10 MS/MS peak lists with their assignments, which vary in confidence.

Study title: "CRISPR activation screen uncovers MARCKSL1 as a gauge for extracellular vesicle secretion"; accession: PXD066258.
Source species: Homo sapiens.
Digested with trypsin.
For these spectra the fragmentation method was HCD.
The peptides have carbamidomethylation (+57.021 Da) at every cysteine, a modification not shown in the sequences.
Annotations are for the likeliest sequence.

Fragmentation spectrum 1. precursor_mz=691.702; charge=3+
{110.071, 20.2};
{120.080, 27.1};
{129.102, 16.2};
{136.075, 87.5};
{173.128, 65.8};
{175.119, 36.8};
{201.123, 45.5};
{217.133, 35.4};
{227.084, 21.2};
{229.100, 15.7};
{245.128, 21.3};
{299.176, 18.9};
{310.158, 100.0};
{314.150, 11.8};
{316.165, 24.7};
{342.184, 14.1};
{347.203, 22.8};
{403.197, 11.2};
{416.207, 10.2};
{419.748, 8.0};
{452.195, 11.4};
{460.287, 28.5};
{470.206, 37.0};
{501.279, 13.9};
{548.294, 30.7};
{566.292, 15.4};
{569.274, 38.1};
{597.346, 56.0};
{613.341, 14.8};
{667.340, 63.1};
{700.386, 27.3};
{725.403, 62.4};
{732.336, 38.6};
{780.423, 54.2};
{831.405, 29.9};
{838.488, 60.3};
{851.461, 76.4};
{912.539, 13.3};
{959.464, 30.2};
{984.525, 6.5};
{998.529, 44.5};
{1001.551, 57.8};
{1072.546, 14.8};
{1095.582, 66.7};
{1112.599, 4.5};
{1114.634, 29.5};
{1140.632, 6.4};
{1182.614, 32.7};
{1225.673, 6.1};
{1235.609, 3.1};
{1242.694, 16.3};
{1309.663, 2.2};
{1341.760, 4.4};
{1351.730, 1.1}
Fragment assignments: 175.119 y1 +R, 347.203 y3 +TA, 460.287 y4 +L, 597.346 y5 +H, 299.176 y5++, 725.403 y6 +Q, 838.488 y7 +L, 419.748 y7++, 1001.551 y8 +Y, 501.279 y8++, 1114.634 y9 +L, 1242.694 y10 +Q, 1341.760 y11 +V, 470.206 b2 +K[+226.0776]D, 569.274 b3 +V, 732.336 b4 +Y, 831.405 b5 +V, 416.207 b5++, 959.464 b6 +Q, 1072.546 b7 +L, 1235.609 b8 +Y, 984.525 y8-NH3, 1225.673 y10-NH3, 613.341 y10-NH3++, 452.195 b2-H2O, 110.071 imm H, 136.075 imm Y
Ranked matches:
1. K[+226.0776]DVYVQLYLQHLTAR 50%

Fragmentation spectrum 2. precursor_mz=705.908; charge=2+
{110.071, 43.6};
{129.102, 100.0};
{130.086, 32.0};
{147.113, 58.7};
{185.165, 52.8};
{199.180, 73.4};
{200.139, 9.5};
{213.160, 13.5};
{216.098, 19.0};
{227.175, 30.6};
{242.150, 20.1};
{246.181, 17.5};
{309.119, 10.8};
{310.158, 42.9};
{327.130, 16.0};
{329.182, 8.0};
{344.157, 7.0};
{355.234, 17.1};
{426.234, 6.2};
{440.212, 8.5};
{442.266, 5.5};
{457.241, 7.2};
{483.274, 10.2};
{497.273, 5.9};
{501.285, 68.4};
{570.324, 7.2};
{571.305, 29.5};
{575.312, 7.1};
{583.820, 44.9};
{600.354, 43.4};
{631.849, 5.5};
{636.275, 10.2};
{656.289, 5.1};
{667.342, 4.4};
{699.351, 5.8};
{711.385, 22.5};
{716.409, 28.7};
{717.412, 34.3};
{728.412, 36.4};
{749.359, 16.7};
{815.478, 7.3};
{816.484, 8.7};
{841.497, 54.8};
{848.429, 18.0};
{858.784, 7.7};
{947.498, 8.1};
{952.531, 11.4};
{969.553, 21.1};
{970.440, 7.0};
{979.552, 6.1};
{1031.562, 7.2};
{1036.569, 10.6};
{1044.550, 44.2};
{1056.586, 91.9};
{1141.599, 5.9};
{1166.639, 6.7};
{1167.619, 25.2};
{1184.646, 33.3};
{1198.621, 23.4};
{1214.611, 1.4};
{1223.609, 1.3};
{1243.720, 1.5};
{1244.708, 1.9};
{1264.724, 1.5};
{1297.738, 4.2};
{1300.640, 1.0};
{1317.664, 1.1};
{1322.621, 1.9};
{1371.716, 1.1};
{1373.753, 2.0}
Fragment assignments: 147.113 y1 +K, 501.285 y2 +K[+226.0776], 600.354 y3 +V, 728.412 y4 +Q, 841.497 y5 +L, 969.553 y6 +Q, 1056.586 y7 +S, 1184.646 y8 +Q, 1297.738 y9 +L, 227.175 b2 +LL, 355.234 b3 +Q, 442.266 b4 +S, 570.324 b5 +Q, 129.102 y1-H2O, 130.086 y1-NH3, 483.274 y2-H2O, 711.385 y4-NH3, 952.531 y6-NH3, 1166.639 y8-H2O, 1167.619 y8-NH3, 583.820 y8-H2O++, 199.180 a2, 216.098 int QS, 242.150 int LQ, 329.182 int LQS, 344.157 int QSQ, 457.241 int LQSQ
Ranked matches:
1. LLQSQLQVK[+226.0776]K 90%
Calculated mass: 1409.8065 Da; From protein: Splicing factor 45 (RBM17, Q96I25); Position in protein: 25-34; Residues whose order the peaks leave open: none

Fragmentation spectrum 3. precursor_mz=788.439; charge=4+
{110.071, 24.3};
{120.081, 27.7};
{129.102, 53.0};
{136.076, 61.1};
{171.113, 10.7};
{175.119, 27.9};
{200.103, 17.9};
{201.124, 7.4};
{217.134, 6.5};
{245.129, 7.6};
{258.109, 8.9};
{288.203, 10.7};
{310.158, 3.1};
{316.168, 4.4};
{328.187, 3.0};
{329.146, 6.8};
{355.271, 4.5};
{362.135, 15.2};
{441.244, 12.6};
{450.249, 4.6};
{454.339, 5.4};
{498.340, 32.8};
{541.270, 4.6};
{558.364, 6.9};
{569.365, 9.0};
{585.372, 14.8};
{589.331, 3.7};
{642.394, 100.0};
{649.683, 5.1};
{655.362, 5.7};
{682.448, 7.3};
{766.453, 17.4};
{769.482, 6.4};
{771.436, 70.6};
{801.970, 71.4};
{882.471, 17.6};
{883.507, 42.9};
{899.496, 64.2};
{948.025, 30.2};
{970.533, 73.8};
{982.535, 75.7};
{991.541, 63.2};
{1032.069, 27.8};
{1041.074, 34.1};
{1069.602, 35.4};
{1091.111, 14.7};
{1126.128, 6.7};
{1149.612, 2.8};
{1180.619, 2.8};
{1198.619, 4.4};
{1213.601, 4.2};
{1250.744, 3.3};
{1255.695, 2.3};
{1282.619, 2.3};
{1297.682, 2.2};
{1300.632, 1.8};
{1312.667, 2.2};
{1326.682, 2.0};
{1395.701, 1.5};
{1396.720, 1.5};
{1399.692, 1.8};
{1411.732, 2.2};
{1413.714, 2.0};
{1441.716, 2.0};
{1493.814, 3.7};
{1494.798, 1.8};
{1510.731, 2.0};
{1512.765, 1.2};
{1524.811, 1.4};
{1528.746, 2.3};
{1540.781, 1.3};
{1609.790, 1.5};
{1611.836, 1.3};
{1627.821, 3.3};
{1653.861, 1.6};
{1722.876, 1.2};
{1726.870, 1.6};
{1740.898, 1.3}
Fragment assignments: 175.119 y1 +R, 288.203 y2 +L, 498.340 y4 +PI, 585.372 y5 +S, 642.394 y6 +G, 771.436 y7 +E, 899.496 y8 +Q, 450.249 y8++, 970.533 y9 +A, 1069.602 y10 +V, 1255.695 y12 +SV, 355.271 b3 +KIL, 454.339 b4 +V, 569.365 b5 +D, 682.448 b6 +L, 769.482 b7 +S, 766.453 b15++, 801.970 b16++ +A, 589.331 b17+++ +Y, 948.025 b18++ +E, 991.541 b19++ +S, 1041.074 b20++ +V, 1126.128 b22++ +VA, 882.471 y8-NH3, 441.244 y8-H2O++, 982.535 b19-H2O++, 1032.069 b20-H2O++, 171.113 int VA, 200.103 int AQ, 201.124 int LS, 258.109 int QE, 328.187 int LVD, 329.146 int AQE, 136.076 imm Y
Ranked matches:
1. KILVDLSNPGGRPALAYESVVAQEGSPILR at M+1 99%
Calculated mass: 3148.7244 Da; From protein: Plexin-A1 (PLXNA1, Q9UIW2); Position in protein: 459-488; Residues whose order the peaks leave open: K1-L3, N8-L15, P27-I28

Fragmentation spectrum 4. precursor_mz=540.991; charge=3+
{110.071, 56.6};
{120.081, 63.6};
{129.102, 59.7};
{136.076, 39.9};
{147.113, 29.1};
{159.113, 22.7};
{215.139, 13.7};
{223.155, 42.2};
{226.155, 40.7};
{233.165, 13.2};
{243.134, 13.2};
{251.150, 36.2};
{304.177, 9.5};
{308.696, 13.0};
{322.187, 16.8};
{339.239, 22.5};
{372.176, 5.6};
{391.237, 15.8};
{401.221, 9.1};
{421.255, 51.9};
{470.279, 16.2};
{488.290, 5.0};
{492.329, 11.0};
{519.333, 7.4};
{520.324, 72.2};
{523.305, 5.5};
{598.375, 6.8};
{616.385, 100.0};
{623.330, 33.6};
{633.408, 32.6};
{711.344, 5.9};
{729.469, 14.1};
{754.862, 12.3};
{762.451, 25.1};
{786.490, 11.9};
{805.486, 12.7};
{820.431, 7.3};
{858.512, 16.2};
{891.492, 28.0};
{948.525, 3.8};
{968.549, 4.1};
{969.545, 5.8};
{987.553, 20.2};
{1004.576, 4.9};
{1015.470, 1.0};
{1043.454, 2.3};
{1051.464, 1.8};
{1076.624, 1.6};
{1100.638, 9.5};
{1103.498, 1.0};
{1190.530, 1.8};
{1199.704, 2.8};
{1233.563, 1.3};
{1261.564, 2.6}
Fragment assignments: 147.113 y1 +K, 391.237 y3 +LM, 519.333 y4 +K, 616.385 y5 +P, 308.696 y5++, 729.469 y6 +I, 858.512 y7 +E, 987.553 y8 +E, 1100.638 y9 +L, 1199.704 y10 +V, 251.150 b2 +HI, 322.187 b3 +A, 421.255 b4 +V, 520.324 b5 +V, 633.408 b6 +L, 762.451 b7 +E, 891.492 b8 +E, 1004.576 b9 +I, 129.102 y1-H2O, 969.545 y8-H2O, 304.177 b3-H2O, 223.155 a2, 492.329 a5, 215.139 int LE-CO, 226.155 int PK, 243.134 int LE, 339.239 int IPK, 372.176 int LEE, 470.279 int PKLM, 110.071 imm H
Ranked matches:
1. HIAVVLEEIPKLMK at M+1 99%
Calculated mass: 1618.9480 Da; From protein: Syntaxin-binding protein 3 (STXBP3, O00186); Position in protein: 296-309; Residues whose order the peaks leave open: H1-I2, L12-M13

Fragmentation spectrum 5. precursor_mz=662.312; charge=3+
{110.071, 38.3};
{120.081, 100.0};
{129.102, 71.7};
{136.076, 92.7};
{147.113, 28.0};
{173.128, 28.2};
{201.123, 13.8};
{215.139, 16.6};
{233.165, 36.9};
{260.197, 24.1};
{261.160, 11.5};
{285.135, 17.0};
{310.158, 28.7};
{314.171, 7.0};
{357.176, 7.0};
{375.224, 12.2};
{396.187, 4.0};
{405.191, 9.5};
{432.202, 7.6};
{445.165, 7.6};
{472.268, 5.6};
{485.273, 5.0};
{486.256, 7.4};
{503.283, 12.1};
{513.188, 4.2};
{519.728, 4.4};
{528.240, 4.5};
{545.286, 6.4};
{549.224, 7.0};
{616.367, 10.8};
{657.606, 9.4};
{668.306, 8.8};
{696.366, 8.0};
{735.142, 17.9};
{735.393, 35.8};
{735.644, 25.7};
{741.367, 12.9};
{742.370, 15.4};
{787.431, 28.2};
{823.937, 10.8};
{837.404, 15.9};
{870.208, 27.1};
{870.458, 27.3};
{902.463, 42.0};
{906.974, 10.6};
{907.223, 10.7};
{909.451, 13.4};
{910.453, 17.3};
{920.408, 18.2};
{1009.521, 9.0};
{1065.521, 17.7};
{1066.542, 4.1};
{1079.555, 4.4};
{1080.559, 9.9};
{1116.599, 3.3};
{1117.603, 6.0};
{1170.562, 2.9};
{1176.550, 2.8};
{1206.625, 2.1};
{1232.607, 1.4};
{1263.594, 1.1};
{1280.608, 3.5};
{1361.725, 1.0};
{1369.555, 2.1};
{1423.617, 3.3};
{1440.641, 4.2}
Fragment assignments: 147.113 y1 +K, 260.197 y2 +L, 375.224 y3 +D, 503.283 y4 +Q, 616.367 y5 +L, 787.431 y7 +GN, 902.463 y8 +N[+0.9840], 1065.521 y9 +Y, 1280.608 y11 +SQ, 1440.641 y12 +C, 261.160 b2 +LF, 545.286 b4 +FH, 920.408 b7 +CSQ, 1369.555 b11, 129.102 y1-H2O, 485.273 y4-H2O, 486.256 y4-NH3, 1176.550 y10-NH3, 1263.594 y11-NH3, 1423.617 y12-NH3, 233.165 a2, 285.135 int FH, 357.176 int LQD, 432.202 int FFH, 445.165 int FHC, 513.188 int HCSQ, 110.071 imm H, 120.081 imm F, 136.076 imm Y
Ranked matches:
1. LFFHCSQYN[+0.9840]GNLQDLK 99%
Calculated mass: 1983.9149 Da; From protein: Cold shock domain-containing protein E1 (CSDE1, O75534); Position in protein: 49-64; Residues whose order the peaks leave open: L1-F2, F3-H4, S6-Q7, G10-N11

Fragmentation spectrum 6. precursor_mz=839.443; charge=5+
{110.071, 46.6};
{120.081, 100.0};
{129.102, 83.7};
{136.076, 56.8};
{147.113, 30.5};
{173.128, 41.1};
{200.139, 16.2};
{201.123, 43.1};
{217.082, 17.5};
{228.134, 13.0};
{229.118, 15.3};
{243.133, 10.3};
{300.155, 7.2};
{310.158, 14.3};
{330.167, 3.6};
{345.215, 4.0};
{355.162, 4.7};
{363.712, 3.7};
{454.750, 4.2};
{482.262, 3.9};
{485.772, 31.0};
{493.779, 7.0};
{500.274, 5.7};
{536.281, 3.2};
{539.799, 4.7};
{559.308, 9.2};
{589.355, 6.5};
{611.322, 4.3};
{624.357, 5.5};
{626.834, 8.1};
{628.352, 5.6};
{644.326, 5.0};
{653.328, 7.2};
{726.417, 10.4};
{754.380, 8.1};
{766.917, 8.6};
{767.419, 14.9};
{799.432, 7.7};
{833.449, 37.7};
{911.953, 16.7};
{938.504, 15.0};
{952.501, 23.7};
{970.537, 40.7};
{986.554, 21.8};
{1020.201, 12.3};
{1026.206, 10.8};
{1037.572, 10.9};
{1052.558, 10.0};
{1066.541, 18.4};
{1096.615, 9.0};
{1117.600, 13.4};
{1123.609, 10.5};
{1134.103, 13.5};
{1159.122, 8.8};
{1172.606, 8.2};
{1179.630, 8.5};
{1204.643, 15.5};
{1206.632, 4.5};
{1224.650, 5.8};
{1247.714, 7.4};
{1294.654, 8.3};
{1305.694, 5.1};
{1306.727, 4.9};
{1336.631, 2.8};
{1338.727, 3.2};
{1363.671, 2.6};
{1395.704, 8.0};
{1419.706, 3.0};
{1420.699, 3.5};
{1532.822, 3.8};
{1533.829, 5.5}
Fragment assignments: 147.113 y1 +K, 589.355 y5, 726.417 y6 +H, 363.712 y6++, 970.537 y8 +PF, 485.772 y8++, 1117.600 y9 +F, 559.308 y9++, 1204.643 y10 +S, 201.123 b2 +TV, 611.322 b6, 1338.727 b13, 129.102 y1-H2O, 454.750 b9-H2O++, 539.799 b11-H2O++, 173.128 a2, 300.155 int GLE, 330.167 int SEL, 110.071 imm H, 120.081 imm F
Ranked matches:
1. TVVSHSLTTLGLEVAKQSQHDKIDASELSFPFHESILK at M+1 85%
Calculated mass: 4191.1852 Da; From protein: Lamina-associated polypeptide 2, isoform alpha (TMPO, P42166); Position in protein: 463-500; Residues whose order the peaks leave open: T1-V2, V3-S6, L7-E13, V14-L28, P31-F32, E34-L37

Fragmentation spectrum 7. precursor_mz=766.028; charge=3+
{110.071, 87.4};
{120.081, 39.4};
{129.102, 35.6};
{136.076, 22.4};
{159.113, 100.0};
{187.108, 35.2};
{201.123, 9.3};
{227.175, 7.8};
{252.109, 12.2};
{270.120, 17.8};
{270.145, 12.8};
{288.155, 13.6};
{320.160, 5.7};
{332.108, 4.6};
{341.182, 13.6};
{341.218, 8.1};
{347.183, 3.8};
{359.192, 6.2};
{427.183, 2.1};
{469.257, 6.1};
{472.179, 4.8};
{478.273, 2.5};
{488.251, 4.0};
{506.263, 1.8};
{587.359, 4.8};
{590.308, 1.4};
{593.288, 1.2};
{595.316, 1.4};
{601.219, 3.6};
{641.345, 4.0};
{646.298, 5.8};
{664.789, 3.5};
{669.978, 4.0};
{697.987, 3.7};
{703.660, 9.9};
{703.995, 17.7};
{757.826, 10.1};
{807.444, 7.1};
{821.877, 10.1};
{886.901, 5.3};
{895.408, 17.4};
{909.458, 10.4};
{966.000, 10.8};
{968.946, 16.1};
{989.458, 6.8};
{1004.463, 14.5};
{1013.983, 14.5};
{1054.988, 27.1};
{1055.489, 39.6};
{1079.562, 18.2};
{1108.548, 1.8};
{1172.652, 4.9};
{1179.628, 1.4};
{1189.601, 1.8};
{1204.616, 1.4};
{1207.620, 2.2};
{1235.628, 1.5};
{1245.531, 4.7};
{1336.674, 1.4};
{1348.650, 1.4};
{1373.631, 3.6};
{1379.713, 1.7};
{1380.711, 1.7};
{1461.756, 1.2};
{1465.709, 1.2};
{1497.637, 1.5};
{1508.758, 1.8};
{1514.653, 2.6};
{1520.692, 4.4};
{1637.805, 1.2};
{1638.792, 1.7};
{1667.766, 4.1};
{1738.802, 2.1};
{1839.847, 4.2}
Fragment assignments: 270.120 y2 +HN, 472.179 y4 +SD, 601.219 y5 +E, 664.789 y11++, 1514.653 y12 +W, 757.826 y12++, 821.877 y13++ +K, 895.408 y14++ +F, 968.946 y15++ +F, 1004.463 y16++ +A, 669.978 y16+++, 1054.988 y17++ +T, 703.660 y17+++, 187.108 b2 +SV, 288.155 b3 +T, 359.192 b4 +A, 506.263 b5 +F, 252.109 y2-H2O, 1497.637 y12-NH3, 886.901 y14-NH3++, 270.145 b3-H2O, 341.182 b4-H2O, 488.251 b5-H2O, 159.113 a2, 201.123 int VT, 320.160 int TAF, 332.108 int ESD, 110.071 imm H, 120.081 imm F, 703.995 y17+++ M+1, 1055.489 y17++ M+1
Ranked matches:
1. SVTAFFKWLREAEEESDHN at M+1 99%
Calculated mass: 2294.0604 Da; From protein: Eukaryotic translation initiation factor 4 gamma 1 (EIF4G1, Q04637); Position in protein: 1581-1599; Residues whose order the peaks leave open: S1-V2, L9-E14, S16-D17, H18-N19

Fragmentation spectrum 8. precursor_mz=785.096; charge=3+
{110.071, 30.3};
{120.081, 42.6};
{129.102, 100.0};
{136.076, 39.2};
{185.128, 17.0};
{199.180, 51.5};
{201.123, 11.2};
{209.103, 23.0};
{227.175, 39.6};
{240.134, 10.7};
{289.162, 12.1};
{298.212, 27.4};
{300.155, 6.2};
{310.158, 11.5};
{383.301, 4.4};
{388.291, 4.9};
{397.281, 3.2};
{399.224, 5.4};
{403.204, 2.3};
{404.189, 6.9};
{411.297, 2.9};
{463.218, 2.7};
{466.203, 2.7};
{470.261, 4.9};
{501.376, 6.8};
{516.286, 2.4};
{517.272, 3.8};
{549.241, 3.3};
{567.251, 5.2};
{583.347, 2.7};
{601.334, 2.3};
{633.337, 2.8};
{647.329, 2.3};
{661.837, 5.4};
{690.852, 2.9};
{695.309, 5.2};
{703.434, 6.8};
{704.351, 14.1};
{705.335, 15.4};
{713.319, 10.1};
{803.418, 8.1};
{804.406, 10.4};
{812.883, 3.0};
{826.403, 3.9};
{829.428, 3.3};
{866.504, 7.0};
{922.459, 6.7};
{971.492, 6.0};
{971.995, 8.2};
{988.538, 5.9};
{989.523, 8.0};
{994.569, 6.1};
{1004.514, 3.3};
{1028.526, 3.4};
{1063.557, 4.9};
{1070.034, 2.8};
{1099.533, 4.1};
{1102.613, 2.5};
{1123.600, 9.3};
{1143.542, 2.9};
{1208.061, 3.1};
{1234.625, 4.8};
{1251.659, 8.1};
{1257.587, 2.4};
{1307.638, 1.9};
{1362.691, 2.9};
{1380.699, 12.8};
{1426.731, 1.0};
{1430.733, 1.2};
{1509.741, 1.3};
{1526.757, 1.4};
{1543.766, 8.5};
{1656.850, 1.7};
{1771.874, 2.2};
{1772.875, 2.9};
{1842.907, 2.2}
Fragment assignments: 388.291 y3 +KIK, 501.376 y4 +L, 703.434 y6 +SD, 866.504 y7 +Y, 1123.600 y9 +EQ, 1251.659 y10 +Q, 1380.699 y11 +E, 690.852 y11++, 1543.766 y12 +Y, 1656.850 y13 +L, 1771.874 y14 +D, 1842.907 y15 +A, 971.492 y16++ +V, 1063.557 y18++ +AI, 227.175 b2 +LL, 298.212 b3 +A, 411.297 b4 +I, 129.102 y1-H2O, 1234.625 y10-NH3, 1362.691 y11-H2O, 199.180 a2, 383.301 a4, 300.155 int ADL, 397.281 int LAIV, 399.224 int IVAD, 463.218 int ADLY, 136.076 imm Y, 971.995 y16++ M+1, 1772.875 y14 M+1
Ranked matches:
1. LLAIVADLYEQEQYSDLKIK at M+1 99%
Calculated mass: 2351.2624 Da; From protein: Rabankyrin-5 (ANKFY1, Q9P2R3); Position in protein: 54-73; Residues whose order the peaks leave open: E12-Q13, S15-D16, K18-K20

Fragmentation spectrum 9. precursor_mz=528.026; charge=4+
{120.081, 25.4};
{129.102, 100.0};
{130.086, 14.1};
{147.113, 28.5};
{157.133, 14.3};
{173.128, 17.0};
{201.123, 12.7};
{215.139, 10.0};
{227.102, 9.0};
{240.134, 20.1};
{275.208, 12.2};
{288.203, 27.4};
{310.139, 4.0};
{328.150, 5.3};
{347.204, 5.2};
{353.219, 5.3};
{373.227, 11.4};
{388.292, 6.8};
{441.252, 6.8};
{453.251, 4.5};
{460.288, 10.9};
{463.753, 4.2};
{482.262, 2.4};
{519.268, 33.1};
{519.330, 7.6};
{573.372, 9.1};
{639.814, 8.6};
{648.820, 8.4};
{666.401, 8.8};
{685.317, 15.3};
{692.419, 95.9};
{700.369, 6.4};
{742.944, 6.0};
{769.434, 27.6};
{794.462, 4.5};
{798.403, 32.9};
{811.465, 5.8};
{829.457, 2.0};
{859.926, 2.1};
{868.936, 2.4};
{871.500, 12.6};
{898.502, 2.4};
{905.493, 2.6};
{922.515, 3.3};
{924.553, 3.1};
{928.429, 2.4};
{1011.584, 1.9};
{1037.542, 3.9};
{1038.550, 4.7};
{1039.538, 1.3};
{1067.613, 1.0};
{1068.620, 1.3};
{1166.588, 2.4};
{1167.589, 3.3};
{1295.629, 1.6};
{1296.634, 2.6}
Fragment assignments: 147.113 y1 +K, 275.208 y2 +K, 388.292 y3 +L, 519.330 y4 +M, 666.401 y5 +F, 794.462 y6 +Q, 922.515 y7 +Q, 1037.542 y8 +D, 1166.588 y9 +E, 1295.629 y10 +E, 373.227 b3 +MKI, 700.369 b6 +PET, 129.102 y1-H2O, 130.086 y1-NH3, 905.493 y7-NH3, 859.926 y14-NH3++, 453.251 b4-NH3, 310.139 int PET-H2O, 328.150 int PET, 120.081 imm F, 1038.550 y8 M+1, 1167.589 y9 M+1, 1296.634 y10 M+1
Ranked matches:
1. MKIPETLEEDQQFMLKK at M+1 99%
Calculated mass: 2107.0693 Da; From protein: Translocation protein SEC63 homolog (SEC63, Q9UGP8); Position in protein: 312-328; Residues whose order the peaks leave open: M1-I3, P4-T6

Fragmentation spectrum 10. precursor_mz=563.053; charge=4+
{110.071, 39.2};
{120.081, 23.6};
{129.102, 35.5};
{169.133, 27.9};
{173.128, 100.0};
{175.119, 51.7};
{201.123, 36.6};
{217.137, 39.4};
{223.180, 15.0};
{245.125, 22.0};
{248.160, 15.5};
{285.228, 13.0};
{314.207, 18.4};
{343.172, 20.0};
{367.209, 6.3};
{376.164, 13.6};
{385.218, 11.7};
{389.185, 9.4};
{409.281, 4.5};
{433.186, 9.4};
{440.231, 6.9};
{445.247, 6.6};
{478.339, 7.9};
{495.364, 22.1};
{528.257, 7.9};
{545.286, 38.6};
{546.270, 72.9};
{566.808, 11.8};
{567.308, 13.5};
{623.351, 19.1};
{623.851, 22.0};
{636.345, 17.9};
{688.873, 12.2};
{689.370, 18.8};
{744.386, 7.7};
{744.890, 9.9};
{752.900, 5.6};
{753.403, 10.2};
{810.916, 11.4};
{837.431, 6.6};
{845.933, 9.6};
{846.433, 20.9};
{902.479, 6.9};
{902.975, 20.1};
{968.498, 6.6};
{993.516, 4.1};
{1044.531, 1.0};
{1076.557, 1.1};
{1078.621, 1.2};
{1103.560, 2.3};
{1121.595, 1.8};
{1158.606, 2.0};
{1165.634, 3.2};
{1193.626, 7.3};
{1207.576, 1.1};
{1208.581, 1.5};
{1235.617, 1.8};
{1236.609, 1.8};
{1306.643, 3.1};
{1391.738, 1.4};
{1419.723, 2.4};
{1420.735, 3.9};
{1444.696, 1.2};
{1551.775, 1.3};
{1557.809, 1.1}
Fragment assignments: 248.160 y2 +TK, 385.218 y3 +H, 566.808 y9++, 623.351 y10++ +I, 688.873 y11++ +M, 752.900 y12++ +Q, 845.933 y14++ +AD, 902.479 y15++ +L, 201.123 b2 +TV, 314.207 b3 +L, 445.247 b4 +M, 129.102 y1-H2O, 367.209 y3-H2O, 173.128 a2, 110.071 imm H, 567.308 y9++ M+1, 623.851 y10++ M+1, 689.370 y11++ M+1, 753.403 y12++ M+1, 846.433 y14++ M+1, 902.975 y15++ M+1
Ranked matches:
1. TVLMLADQMISRIEYVHTK at M+1 99%
Calculated mass: 2247.1755 Da; Residues whose order the peaks leave open: T1-V2, A6-D7, S11-V16, T18-K19